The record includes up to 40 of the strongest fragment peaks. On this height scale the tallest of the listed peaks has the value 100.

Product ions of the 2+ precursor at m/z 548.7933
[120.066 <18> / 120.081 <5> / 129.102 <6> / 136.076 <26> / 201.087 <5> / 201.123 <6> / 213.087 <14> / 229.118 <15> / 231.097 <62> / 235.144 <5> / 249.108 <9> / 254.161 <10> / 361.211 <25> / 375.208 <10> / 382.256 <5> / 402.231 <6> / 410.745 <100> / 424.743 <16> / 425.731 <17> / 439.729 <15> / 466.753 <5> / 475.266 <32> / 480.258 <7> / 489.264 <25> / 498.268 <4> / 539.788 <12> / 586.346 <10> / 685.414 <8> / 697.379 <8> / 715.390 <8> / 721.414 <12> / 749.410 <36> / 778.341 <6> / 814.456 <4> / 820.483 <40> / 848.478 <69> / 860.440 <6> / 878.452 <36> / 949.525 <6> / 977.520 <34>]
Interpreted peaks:
mz,ion
120.066,y1
120.081,Imm-F
136.076,Imm-Y
201.123,internal-VE-CO
229.118,internal-VE
231.097,y2-H2O
249.108,y2
254.161,b2
375.208,b6++
382.256,b3
424.743,b7++
480.258,b8-H2O++
489.264,b8++
539.788,prec-H2O++
586.346,b5
721.414,a6
749.410,b6
820.483,a7
848.478,b7
949.525,a8
977.520,b8
Potential peptides:
* RPKGFYVET [confident]
Modified residues: none
Theoretical neutral mass: 1095.5713 Da
Error: +0.7 ppm
Cleavages seen: 6 of 8
Organism: Homo sapiens
Observed mass: 1095.572 Da

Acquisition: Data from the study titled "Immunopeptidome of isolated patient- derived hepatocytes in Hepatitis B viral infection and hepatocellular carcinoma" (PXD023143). Organism: Homo sapiens. Recorded for this sample: extract: HLA-I bound peptides (immunoprecipitation). Keep in mind that nobody digested this sample with a protease before measuring it. Spectra from Orbitrap Fusion Lumos, fragmentation method HCD.